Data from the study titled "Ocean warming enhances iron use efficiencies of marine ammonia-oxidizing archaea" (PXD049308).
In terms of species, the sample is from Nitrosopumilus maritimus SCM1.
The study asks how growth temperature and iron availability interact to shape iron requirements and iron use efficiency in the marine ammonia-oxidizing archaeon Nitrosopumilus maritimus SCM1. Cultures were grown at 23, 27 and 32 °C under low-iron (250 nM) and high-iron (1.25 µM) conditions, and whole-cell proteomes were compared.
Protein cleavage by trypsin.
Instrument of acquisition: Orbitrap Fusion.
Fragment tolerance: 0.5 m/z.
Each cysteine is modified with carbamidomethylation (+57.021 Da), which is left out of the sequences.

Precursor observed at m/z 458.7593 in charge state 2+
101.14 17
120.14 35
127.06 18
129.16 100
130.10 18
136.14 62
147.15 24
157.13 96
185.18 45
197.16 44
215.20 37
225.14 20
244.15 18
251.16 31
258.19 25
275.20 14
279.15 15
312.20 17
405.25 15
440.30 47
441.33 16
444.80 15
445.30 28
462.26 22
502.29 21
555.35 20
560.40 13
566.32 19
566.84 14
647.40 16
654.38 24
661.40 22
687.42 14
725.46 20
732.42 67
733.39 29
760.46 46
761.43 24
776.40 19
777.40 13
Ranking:
- ALATDGIQK, 99%
Modifications: none
Monoisotopic mass: 915.5025 Da
Bonds covered: 6 of 8
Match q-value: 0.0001
Protein: 3-hydroxy-3-methylglutaryl coenzyme A reductase (Nmar_1560, A9A5X8)
Residues: 364-372
Taxon: Nitrosopumilus maritimus
Measured neutral mass: 915.504 Da
Peak identities:
- 129.16: y1-H2O
- 147.15: y1
- 157.13: a2
- 185.18: b2
- 258.19: y2-NH3
- 275.20: y2
- 445.30: y4
- 560.40: y5
- 661.40: y6
- 732.42: y7
- 733.39: y7 M+1